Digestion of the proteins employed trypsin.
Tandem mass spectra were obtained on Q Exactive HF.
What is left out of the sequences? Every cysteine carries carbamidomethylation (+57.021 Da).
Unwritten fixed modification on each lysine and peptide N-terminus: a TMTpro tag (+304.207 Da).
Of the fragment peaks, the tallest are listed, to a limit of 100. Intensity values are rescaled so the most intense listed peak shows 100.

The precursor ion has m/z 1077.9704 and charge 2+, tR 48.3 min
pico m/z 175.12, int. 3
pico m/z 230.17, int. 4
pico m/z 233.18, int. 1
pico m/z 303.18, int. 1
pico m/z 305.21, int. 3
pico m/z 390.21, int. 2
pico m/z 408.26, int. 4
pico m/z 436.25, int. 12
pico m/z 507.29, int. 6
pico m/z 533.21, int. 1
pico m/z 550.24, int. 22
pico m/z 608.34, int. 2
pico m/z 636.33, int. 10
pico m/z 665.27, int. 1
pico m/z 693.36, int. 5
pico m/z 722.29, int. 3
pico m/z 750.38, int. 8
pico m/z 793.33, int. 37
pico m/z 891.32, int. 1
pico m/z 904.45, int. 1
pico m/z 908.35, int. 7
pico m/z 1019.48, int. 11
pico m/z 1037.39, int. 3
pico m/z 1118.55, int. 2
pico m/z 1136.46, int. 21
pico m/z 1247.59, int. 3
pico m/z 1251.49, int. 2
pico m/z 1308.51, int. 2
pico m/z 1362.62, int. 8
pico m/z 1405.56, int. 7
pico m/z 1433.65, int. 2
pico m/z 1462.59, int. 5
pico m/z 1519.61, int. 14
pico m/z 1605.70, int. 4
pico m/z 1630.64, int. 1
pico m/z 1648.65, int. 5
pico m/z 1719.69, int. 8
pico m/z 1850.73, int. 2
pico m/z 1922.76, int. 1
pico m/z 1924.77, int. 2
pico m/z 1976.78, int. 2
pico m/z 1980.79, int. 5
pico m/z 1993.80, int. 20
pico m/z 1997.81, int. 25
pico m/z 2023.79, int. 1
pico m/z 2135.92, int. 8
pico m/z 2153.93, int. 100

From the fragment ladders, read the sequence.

Charge 2+ and m/z 1077.9704 put the neutral mass of the precursor at 2153.926 Da.

We read the y series from the C-terminus, starting from water plus a proton (19.018):
y1 175.12: +156.10 = R
y ion 303.18: +128.06 = perhaps Q, or A + G (order unknown)
y ion 390.21: +87.03 = S
y ion 550.24: +160.03 = C(+57.02)
y ion 665.27: +115.03 = D
y ion 722.29: +57.02 = G
y ion 793.33: +71.04 = A
y ion 908.35: +115.02 = D
y ion 1037.39: +129.04 = E
y ion 1136.46: +99.07 = V
y ion 1251.49: +115.03 = D
y ion 1308.51: +57.02 = G
y ion 1405.56: +97.05 = P
y ion 1462.59: +57.03 = G
y ion 1519.61: +57.02 = G
y ion 1648.65: +129.04 = E
y ion 1719.69: +71.04 = A
End of the y ladder to MH+: 435.24 = M with the terminal +304.21

The b ions, taken from the N-terminus, build up from a proton (1.007):
b1 436.25: +435.24 = M with the terminal +304.21
b2 507.29: +71.04 = A
b3 636.33: +129.04 = E
b4 693.36: +57.03 = G
b5 750.38: +57.02 = G
b7 904.45: +154.07 = perhaps G + P (order unknown)
b8 1019.48: +115.03 = D
b9 1118.55: +99.07 = V
b10 1247.59: +129.04 = E
b11 1362.62: +115.03 = D
b12 1433.65: +71.03 = A
b14 1605.70: +172.05 = perhaps D + G (order unknown)

So far the sequence reads MAEGGPGDVEDAGDCS<128.06>R, with masses in place of the unread parts.

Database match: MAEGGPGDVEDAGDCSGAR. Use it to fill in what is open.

GA weighs 128.059, for the gap of 128.06.
Its calculated mass is 2153.928 Da, and the precursor gives 2153.926.

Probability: 99%
Fragment matches: 175.12 -> y1, 303.18 -> y3, 305.21 -> whole tag, 390.21 -> y4, 408.26 -> a1, 436.25 -> b1, 507.29 -> b2, 533.21 -> y5-NH3, 550.24 -> y5, 608.34 -> a3, 636.33 -> b3, 665.27 -> y6, 693.36 -> b4, 722.29 -> y7, 750.38 -> b5, 793.33 -> y8, 891.32 -> y9-NH3, 904.45 -> b7, 908.35 -> y9, 1019.48 -> b8, 1037.39 -> y10, 1118.55 -> b9, 1136.46 -> y11, 1247.59 -> b10, 1251.49 -> y12, 1308.51 -> y13, 1362.62 -> b11, 1405.56 -> y14, 1433.65 -> b12, 1462.59 -> y15, 1519.61 -> y16, 1605.70 -> b14, 1630.64 -> y17-H2O, 1648.65 -> y17, 1719.69 -> y18